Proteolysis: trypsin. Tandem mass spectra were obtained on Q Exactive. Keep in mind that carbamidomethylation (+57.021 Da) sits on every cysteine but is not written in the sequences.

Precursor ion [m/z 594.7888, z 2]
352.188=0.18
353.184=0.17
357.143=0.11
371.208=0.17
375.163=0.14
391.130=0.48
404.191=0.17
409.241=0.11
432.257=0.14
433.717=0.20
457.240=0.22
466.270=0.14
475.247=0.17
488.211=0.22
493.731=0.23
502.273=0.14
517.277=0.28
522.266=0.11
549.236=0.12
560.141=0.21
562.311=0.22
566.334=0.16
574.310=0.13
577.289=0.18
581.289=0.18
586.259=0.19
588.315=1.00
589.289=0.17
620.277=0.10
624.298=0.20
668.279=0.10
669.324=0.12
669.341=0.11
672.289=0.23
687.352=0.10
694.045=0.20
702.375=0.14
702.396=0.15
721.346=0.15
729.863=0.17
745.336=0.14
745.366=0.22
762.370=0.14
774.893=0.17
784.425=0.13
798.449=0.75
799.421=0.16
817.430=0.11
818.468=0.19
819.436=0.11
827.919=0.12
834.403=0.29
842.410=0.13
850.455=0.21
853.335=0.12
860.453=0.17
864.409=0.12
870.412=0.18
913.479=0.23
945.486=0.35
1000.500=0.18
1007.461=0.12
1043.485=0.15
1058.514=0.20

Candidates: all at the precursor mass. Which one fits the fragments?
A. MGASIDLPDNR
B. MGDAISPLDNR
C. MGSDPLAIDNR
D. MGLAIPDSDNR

Best fit: C

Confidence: 99%
Assignments: 404.19 (y3) | 517.28 (y4) | 588.32 (y5) | 798.45 (y7) | 913.48 (y8) | 457.24 (y8++) | 1000.50 (y9) | 391.13 (b4) | 357.14 (internal GSDP)